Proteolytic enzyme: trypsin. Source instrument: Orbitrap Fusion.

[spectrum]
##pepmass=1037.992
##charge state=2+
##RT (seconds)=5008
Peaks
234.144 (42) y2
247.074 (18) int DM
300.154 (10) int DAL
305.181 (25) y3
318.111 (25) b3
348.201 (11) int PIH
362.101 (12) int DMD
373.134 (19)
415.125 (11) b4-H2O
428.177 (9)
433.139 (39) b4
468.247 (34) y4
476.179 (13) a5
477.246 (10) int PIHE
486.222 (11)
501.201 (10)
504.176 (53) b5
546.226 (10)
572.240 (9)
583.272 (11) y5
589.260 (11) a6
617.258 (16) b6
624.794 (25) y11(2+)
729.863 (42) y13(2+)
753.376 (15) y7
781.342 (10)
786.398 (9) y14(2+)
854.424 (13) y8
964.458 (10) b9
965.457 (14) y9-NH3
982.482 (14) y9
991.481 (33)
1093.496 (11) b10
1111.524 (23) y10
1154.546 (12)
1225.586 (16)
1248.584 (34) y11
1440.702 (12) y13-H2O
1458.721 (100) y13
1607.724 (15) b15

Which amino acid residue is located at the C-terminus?
Lysine (K)

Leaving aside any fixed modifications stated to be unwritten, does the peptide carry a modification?
No reportable modification.

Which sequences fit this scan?
1. ADMDALPIHEQTGLDYASK: 99%

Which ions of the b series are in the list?
b3, b4, b5, b6, b9, b10 and b15.

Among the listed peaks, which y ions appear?
y2, y3, y4, y5, y7, y8, y9, y10, y11, y13 and y14.